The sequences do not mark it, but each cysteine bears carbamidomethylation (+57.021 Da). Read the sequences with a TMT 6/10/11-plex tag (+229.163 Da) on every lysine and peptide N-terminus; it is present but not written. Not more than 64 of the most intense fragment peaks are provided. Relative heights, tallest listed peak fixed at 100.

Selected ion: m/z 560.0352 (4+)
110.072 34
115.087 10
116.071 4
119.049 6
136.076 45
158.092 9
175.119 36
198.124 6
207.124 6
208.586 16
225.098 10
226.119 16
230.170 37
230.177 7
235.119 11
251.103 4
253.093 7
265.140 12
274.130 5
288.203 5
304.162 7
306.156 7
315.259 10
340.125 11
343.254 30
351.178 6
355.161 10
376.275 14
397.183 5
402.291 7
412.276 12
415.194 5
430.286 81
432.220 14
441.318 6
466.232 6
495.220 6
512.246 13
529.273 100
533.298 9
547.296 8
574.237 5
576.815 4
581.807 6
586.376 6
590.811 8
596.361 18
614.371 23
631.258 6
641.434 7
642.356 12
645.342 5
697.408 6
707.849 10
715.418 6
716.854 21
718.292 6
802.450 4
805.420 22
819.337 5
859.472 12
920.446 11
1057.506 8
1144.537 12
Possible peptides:
1. LSPSTSGPHSHDYLPQER | 0.99
Modifications: only the fixed ones; Elemental formula: C94[13C]4H150N27[15N]O32; Error: +1.9 ppm; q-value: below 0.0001; Protein match: Helicase MOV-10 (MOV10, Q9HCE1); Stretches of unproven order: P3-S4, P8-H9
Peak annotations: y4 = 529.273, b2 = 430.286, imm. Y = 136.076, intact tag = 230.170, y1 = 175.119, imm. H = 110.072, b1 = 343.254, b4 = 614.371, y6 = 805.420, b12 2+ = 716.854, b4-H2O = 596.361, int. PQ = 226.119, y3 = 432.220, y4-NH3 = 512.246, y9 = 1144.537, y4 2+ = 265.140, b2-H2O = 412.276, b7 = 859.472, y5 = 642.356, int. SHD = 340.125, int. PH = 235.119, y7 = 920.446, a1 = 315.259, int. PQE = 355.161, int. HS = 225.098, b12-H2O 2+ = 707.849, y1-NH3 = 158.092, y8 = 1057.506, b9 2+ = 547.296, b10 2+ = 590.811, int. HD = 253.093, a2 = 402.291, y2 = 304.162, int. PH-CO = 207.124, b5-H2O = 697.408, int. PQ-CO = 198.124, a4 = 586.376, b10-H2O 2+ = 581.807, b5 = 715.418, y3-NH3 = 415.194, int. PHSHD = 574.237, b6 = 802.450

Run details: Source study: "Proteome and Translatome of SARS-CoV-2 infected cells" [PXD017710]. Material from Homo sapiens was analysed. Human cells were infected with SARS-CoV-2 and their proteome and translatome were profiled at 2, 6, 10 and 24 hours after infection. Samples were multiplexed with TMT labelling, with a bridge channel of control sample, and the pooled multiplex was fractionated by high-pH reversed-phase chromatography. Sample conditions: run type: fraction series; material: cells; fraction: 7. The digestion used trypsin. The measurements used Q Exactive HF as the mass spectrometer and HCD for fragmentation.